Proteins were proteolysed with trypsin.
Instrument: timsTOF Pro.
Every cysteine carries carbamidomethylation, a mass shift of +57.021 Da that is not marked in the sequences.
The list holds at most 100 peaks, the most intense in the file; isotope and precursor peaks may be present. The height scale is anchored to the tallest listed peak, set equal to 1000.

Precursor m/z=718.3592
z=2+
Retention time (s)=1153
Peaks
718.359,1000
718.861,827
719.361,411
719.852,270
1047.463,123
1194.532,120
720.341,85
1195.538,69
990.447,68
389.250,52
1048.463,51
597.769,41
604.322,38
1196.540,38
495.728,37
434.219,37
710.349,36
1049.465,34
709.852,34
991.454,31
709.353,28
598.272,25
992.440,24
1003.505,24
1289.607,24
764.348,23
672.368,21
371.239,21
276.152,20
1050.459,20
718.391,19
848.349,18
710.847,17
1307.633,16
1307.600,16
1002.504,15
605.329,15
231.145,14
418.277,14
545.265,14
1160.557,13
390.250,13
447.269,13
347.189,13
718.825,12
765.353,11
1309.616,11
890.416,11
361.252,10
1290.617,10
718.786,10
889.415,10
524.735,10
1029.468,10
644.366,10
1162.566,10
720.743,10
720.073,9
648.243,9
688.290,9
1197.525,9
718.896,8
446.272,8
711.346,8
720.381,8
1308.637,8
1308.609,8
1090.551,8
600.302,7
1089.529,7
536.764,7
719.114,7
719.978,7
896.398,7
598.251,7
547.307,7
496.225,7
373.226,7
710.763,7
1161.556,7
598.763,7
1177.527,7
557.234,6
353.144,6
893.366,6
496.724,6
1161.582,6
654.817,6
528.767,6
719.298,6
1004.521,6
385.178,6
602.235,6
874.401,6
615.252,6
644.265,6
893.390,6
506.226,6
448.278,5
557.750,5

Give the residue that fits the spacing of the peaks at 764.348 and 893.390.
Taking the difference yields 129.042, in agreement with glutamate (E), residue mass 129.043.

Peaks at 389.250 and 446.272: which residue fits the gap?
The residue matching the gap of 57.022 is glycine (G), residue mass 57.021.

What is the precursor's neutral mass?
Applying (m/z − 1.00728) × 2 yields 1434.704 Da.

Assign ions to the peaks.
276.15  y2 +EK
347.19  y3 +A
434.22  y4 +S
547.31  y5 +L
604.32  y6 +G
764.35  y7 +C
893.39  y8 +E
990.45  y9 +P
495.73  y9^2
1047.46  y10 +G
1194.53  y11 +F
597.77  y11^2
1307.63  y12 +L
389.25  b3 +KLF
446.27  b4 +G
672.37  b6 +PE
889.42  b8 +CG
1002.50  b9 +L
1089.53  b10 +S
545.27  b10^2
1160.56  b11 +A
1289.61  b12 +E
1029.47  y10-H2O
1177.53  y11-NH3
371.24  b3-H2O
536.76  b10-NH3^2
361.25  a3
418.28  a4
644.37  a6
709.35  parent-H2O^2
709.85  parent-NH3^2
718.36  parent^2
557.23  internal PECGL
644.27  internal PECGLS
390.25  b3 isotope
496.23  y9^2 isotope
496.72  y9^2 2nd isotope
598.27  y11^2 isotope
605.33  y6 isotope
710.35  parent-NH3^2 isotope
710.85  parent-NH3^2 2nd isotope
711.35  parent-NH3^2 3rd isotope
765.35  y7 isotope
890.42  b8 isotope
991.45  y9 isotope
1048.46  y10 isotope
1049.47  y10 2nd isotope
1161.56  b11 isotope
1162.57  b11 2nd isotope
1195.54  y11 isotope
1196.54  y11 2nd isotope
1290.62  b12 isotope
1308.64  y12 isotope

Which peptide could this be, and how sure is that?
KLFGPECGLSAEK (firm)

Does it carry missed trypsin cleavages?
The missed-cleavage count is 1, with no cut after K1.

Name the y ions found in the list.
y2, y3, y4, y5, y6, y7, y8, y9, y10, y11 and y12.

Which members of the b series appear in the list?
b3, b4, b6, b8, b9, b10, b11 and b12.

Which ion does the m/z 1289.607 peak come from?
The m/z 1289.607 peak is b12, meaning the first 12 residues (KLFGPECGLSAE), charge 1+.